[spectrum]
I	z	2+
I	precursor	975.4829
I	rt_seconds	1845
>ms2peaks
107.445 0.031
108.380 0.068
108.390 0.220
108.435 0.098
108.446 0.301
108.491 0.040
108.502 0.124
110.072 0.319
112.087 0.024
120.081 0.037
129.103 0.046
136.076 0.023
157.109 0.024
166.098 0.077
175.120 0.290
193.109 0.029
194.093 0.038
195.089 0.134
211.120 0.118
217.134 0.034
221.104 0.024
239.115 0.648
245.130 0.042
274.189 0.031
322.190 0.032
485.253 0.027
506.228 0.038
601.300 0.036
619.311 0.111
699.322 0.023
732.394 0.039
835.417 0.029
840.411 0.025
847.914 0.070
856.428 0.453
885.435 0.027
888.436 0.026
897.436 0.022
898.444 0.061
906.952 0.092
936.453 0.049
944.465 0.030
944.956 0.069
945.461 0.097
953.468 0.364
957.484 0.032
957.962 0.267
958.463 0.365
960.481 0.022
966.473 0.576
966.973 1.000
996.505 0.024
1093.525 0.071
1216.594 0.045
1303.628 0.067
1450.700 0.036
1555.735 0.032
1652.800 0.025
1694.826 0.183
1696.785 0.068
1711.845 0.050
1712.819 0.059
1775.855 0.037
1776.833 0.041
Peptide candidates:
* HTPFFSGYRPQFYFR	90%
Modifications: none
Monoisotopic mass: 1948.9373 Da
Bonds covered: 6 of 14
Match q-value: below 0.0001
Source protein: Elongation factor Tu (tuf, Q727D5)
Position in protein: 323-337
Taxon: Nitratidesulfovibrio vulgaris
Observed mass: 1948.951 Da
Identified fragments:
175.120	y1
322.190	y2
485.253	y3
1711.845	y13
856.428	y13++
906.952	y14++
239.115	b2
1093.525	b9
1775.855	b14
888.436	b14++
157.109	y1-H2O
840.411	y6-NH3
996.505	y7-NH3
1216.594	y9-NH3
1303.628	y10-NH3
1450.700	y11-NH3
1694.826	y13-NH3
847.914	y13-NH3++
898.444	y14-NH3++
221.104	b2-H2O
699.322	b6-H2O
211.120	a2
966.473	p-H2O++
966.973	p-NH3++
217.134	internal PF-CO
245.130	internal PF
110.072	imm. H
112.087	imm. R-NH3
120.081	imm. F
136.076	imm. Y

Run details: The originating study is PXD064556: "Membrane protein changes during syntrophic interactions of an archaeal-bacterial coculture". The study covers Nitratidesulfovibrio vulgaris str. Hildenborough and Methanococcus maripaludis S2. The protein sample was treated with trypsin for digestion. MS2 spectra: HCD, acquired on Orbitrap Exploris 480.